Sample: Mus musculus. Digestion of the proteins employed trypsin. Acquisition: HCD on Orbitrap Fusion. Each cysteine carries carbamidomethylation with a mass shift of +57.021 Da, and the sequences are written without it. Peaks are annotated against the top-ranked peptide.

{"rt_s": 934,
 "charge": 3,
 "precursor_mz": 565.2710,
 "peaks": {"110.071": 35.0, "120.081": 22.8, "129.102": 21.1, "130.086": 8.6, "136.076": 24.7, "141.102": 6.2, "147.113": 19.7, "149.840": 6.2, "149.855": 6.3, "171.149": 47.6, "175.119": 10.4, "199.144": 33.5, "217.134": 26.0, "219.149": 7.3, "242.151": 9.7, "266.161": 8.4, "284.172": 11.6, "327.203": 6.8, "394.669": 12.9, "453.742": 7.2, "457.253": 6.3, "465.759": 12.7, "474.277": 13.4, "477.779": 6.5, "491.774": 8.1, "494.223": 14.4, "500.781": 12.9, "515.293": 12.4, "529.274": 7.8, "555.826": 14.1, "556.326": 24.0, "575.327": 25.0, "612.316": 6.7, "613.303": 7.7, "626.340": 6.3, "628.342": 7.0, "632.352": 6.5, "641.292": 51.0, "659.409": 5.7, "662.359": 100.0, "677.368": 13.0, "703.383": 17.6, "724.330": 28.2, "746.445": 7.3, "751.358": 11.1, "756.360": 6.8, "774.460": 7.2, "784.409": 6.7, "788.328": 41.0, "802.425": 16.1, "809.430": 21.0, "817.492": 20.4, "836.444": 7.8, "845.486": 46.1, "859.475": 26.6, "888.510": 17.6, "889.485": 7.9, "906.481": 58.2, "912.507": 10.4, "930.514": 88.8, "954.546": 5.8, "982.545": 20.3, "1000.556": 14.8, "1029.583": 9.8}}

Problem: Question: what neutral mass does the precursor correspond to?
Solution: A neutral mass of 1692.791 Da follows from (m/z − 1.00728) × 3.

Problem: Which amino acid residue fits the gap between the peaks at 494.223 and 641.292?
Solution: The distance between the peaks is 147.069, which fits the residue mass of phenylalanine (F), 147.068.

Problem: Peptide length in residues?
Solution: Length: 13 residues.

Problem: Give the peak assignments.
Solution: 175.119 y(1) +R | 474.277 y(3) +GK[+114.0429] | 575.327 y(4) +T | 662.359 y(5) +S | 809.430 y(6) +F | 906.481 y(7) +P | 453.742 y(7)^2 | 494.223 b(4) | 641.292 b(5) +F | 788.328 b(6) +M[+15.9949] | 394.669 b(6)^2 | 457.253 y(3)-NH3 | 724.330 b(6)-CH4SO | 120.081 immonium F | 136.076 immonium Y

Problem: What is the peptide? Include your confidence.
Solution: KSDYFM[+15.9949]PFSTGK[+114.0429]R [very high, 99%]

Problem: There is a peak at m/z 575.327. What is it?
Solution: You are looking at y(4) at m/z 575.327, which corresponds to the last 4 residues (TGKR), charge 1+.